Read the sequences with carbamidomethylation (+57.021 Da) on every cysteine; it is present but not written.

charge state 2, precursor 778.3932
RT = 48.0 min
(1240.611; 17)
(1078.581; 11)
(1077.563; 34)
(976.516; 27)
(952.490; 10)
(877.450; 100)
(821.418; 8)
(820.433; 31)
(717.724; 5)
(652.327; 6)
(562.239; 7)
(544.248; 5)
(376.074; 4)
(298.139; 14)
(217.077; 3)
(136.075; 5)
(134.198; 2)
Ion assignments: 652.327 is y5, 820.433 is y7, 877.450 is y8, 976.516 is y9, 1077.563 is y10, 1240.611 is y11, 298.139 is b3-H2O, 562.239 is b5-H2O, 136.075 is immonium Y
Best candidate: DSLYTVGPAYSLNR, probable, 90%
Mods: none | Molecular formula: C69H106N18O23 | Calculated mass: 1554.7678 Da | Error: +2.6 ppm | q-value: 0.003 | Observed mass: 1554.772 Da | Residues whose order the peaks leave open: D1-L3, P8-A9, Y10-R14

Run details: This one is from Drosophila melanogaster. Affinity purification coupled to mass spectrometry was used to identify proteins associated with four Polycomb Response Element DNA-binding factors (Combgap, Psq, Zeste and Adf1) in Drosophila. Nuclear extracts from S2 cells were immunoprecipitated with polyclonal antibodies against each factor or with non-immune rabbit IgG as a control, each in triplicate. Enzyme: trypsin. Source instrument: Orbitrap Fusion Lumos.